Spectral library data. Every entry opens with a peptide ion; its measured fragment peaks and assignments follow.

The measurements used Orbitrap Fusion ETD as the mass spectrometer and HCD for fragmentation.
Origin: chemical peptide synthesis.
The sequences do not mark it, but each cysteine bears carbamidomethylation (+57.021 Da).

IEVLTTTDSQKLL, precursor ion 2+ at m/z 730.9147
101.071 2 imm(Q)
102.055 2 imm(E)
110.071 9
120.081 14
122.164 1
124.927 1
127.087 1
129.066 1
129.102 21
132.102 2 y1
135.696 1
136.075 10
136.759 1
141.101 2
147.112 4
147.372 2
147.388 2
147.405 7
147.419 7
147.436 2
147.451 2
155.081 2
159.091 2
169.133 2
171.112 2
173.129 2
175.119 3
178.214 8
183.113 2
183.149 4
185.091 2
185.164 8 int. VL-CO
197.128 6
199.179 4
200.139 2
200.461 2
201.123 8 int. EV-CO
213.159 7 int. VL
215.139 42 a2
216.098 2 int. SQ
226.118 2
227.102 2
227.176 3 y2-H2O
229.117 7 int. EV
239.152 2
240.134 3
242.150 3
243.133 100 b2
245.186 6 y2
247.590 2
254.148 2
261.159 2
266.450 2
282.180 2
296.196 4
314.206 2 a3
342.202 49 b3
344.191 3 int. SQK
373.280 10 y3
425.238 2
427.286 2 a4
432.168 3 int. TDSQ
443.256 2 int. EVLT
453.224 2
455.287 3 b4
457.273 3 int. SQKL
494.756 2
530.291 2
533.214 3
560.268 2
588.367 3 y5
634.271 3
661.314 4
663.702 3
673.350 7
700.331 2
703.404 5 y6
712.380 3
762.360 10
774.394 8
804.436 10
857.426 4
875.445 18
905.495 16 y8
934.435 2
970.520 3
988.519 12
1006.536 35 y9
1087.595 9
1088.547 2 b10
1119.625 26 y10
1218.693 21 y11
1347.707 3
Confidence: 99%